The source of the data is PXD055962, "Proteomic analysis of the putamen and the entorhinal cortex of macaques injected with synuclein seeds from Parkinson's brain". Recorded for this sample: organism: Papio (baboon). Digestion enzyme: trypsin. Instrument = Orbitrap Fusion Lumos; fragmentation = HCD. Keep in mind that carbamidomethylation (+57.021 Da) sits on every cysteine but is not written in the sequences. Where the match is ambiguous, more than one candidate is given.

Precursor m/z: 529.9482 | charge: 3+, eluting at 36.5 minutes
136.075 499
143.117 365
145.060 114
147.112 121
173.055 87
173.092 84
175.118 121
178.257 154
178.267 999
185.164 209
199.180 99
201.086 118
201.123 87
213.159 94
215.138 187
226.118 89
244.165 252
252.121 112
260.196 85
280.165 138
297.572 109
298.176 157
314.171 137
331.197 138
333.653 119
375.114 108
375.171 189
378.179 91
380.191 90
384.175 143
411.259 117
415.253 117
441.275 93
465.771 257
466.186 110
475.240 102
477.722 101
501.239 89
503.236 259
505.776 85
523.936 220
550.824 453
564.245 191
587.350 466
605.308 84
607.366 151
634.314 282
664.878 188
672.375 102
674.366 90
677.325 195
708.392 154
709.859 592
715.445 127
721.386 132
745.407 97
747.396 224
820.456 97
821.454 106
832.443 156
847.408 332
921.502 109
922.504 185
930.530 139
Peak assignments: 175.118 [y1+ +R], 587.350 [y5+], 715.445 [y6+ +K], 930.530 [y8+ +SQ], 465.771 [y8++], 550.824 [y10++ +GI], 607.366 [y11++ +L], 664.878 [y12++ +D], 708.392 [y13++ +S], 173.055 [b2+ +N[Deamidated]G], 375.114 [b4+ +SD], 145.060 [a2+]
First choice: N[Deamidated]GSDLGISQKPTTIR (0.98)
Modified residues: deamidation on N1
Formula: C66H114N20O25
Explained intensity: 21%
Cleavages seen: 8 of 14
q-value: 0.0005
Residues whose order the peaks leave open: N1-G2, G6-I7, S8-Q9, P11-I14